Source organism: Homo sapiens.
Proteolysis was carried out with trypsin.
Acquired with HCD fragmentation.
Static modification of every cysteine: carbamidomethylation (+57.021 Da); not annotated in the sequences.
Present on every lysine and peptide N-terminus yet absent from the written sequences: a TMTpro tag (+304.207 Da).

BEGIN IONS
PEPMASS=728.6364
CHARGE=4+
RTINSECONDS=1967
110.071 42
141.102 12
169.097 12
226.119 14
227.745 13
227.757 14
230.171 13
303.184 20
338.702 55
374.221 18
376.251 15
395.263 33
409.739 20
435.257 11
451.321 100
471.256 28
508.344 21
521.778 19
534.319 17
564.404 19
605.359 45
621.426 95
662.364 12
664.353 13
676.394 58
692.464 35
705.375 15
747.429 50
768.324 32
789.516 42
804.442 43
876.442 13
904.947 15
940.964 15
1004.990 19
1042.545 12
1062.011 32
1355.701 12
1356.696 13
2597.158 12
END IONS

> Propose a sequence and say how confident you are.
- ASAAAAAGGGATGHPGGGQGAENPAGLK, probability 99%

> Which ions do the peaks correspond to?
y1 at 451.321 | y2 at 564.404 | y3 at 621.426 | y4 at 692.464 | y5 at 789.516 | y5^2+ at 395.263 | b1 at 376.251 | b3 at 534.319 | b4 at 605.359 | b5 at 676.394 | b6 at 747.429 | b14 at 1355.701 | b19^2+ at 876.442 | b20^2+ at 904.947 | b22^2+ at 1004.990 | b23^2+ at 1062.011 | int. PA-CO at 141.102 | int. PA at 169.097 | int. PAG at 226.119 | Imm-H at 110.071 | b14 iso1 at 1356.696